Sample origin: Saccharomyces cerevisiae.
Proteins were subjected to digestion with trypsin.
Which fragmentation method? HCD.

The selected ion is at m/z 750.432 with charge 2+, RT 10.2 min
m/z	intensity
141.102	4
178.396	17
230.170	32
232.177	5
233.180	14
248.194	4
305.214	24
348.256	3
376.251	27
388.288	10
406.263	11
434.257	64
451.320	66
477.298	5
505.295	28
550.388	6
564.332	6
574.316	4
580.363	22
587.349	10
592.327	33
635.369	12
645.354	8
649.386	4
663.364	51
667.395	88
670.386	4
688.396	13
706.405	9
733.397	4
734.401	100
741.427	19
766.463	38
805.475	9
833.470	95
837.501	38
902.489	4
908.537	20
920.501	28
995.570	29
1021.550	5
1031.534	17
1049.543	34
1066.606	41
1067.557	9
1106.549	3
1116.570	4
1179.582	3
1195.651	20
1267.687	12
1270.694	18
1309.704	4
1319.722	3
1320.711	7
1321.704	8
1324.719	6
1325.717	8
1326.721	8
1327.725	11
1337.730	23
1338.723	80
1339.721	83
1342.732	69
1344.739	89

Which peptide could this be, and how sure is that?
[+304.2071]-Q[+0.9840]ASAAVSEK[+304.2071]
Probability correct: 99%
Also possible: none close

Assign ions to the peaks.
734.401 (b5) | 833.470 (b6) | 667.395 (y3) | 451.320 (y1) | 434.257 (b1) | 663.364 (b4) | 1066.606 (y8) | 766.463 (y4) | 837.501 (y5) | 1049.543 (b8) | 592.327 (b3) | 995.570 (y7) | 920.501 (b7) | 505.295 (b2) | 305.214 (tag ion) | 580.363 (y2) | 908.537 (y6) | 741.427 (precursor-18^2) | 1031.534 (b8-18) | 635.369 (a4) | 406.263 (a1) | 805.475 (a6) | 706.405 (a5) | 645.354 (b4-18) | 564.332 (a3) | 1021.550 (a8) | 477.298 (a2) | 649.386 (y3-18) | 902.489 (b7-18) | 574.316 (b3-18)